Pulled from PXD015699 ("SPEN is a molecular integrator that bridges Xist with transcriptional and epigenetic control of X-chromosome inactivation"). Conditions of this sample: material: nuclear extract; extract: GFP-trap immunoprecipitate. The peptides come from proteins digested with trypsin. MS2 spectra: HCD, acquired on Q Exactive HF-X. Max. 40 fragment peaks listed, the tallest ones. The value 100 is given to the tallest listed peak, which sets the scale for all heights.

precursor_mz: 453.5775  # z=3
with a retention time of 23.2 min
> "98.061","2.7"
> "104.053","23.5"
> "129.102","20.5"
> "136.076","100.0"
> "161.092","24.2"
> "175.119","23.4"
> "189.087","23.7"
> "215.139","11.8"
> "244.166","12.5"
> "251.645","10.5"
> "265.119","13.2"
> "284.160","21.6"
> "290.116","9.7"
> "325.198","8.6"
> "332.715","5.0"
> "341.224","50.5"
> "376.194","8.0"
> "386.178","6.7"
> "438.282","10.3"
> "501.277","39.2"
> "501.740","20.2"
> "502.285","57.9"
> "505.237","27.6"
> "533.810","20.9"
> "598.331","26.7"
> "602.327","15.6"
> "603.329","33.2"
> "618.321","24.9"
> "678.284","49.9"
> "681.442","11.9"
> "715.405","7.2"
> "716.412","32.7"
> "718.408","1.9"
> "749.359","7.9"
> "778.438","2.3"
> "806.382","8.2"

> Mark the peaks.
129.102 y1-H2O; 136.076 immonium Y; 244.166 y2; 265.119 a2; 325.198 internal PAR; 332.715 y6-NH3++; 341.224 y6++; 386.178 internal NRD; 438.282 internal PARI; 501.740 b8++; 533.810 y9++; 598.331 y10++; 678.284 b5; 681.442 y6

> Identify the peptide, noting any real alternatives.
YENRDPARIPK 99%
Likely interfering peptide: TGMIESNR/2 at m/z 454.22, with 175.119 y1; 290.116 b3; 376.194 y3; 505.237 y4; 618.321 y5; 749.359 y6; 806.382 y7